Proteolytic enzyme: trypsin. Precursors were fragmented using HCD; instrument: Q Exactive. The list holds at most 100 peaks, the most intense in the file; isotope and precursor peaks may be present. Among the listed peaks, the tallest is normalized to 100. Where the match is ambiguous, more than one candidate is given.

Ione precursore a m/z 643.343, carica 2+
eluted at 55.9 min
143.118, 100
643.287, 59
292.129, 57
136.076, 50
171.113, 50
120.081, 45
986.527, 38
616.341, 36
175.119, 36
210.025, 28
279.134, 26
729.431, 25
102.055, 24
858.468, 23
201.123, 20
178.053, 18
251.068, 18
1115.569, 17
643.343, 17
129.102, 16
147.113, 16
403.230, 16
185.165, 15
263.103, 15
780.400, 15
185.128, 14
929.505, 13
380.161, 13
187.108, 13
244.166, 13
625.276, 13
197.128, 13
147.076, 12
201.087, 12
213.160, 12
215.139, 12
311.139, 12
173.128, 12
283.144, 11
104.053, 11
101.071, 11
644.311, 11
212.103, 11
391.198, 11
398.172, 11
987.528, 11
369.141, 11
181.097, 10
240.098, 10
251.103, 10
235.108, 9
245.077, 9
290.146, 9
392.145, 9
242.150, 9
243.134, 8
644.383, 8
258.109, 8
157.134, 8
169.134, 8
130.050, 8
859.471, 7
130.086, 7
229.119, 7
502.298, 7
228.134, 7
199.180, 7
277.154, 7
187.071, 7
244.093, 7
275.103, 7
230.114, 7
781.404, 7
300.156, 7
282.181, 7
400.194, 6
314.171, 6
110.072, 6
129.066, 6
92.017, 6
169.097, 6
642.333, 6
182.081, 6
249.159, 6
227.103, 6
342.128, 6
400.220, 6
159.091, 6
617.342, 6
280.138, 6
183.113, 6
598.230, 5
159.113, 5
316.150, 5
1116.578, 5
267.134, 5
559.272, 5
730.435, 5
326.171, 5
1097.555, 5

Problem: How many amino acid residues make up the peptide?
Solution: A total of 12 residues.

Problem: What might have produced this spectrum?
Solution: GIEGAEINVLDR
Conf.: confident, 99%

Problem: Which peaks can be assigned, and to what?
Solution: imm. E (102.055), a2 (143.118), b2 (171.113), y1 (175.119), int(EGA-H2O) (240.098), int(EGA) (258.109), y2 (290.146), b3 (300.156), int(AEI) (314.171), y3 (403.230), y4 (502.298), y5 (616.341), y5+i (617.342), prec²⁺ (643.343), y6 (729.431), y6+i (730.435), y7 (858.468), y7+i (859.471), y8 (929.505), y9 (986.527), y9+i (987.528), y10-H2O (1097.555), y10 (1115.569), y10+i (1116.578)

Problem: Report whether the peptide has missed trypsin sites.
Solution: No.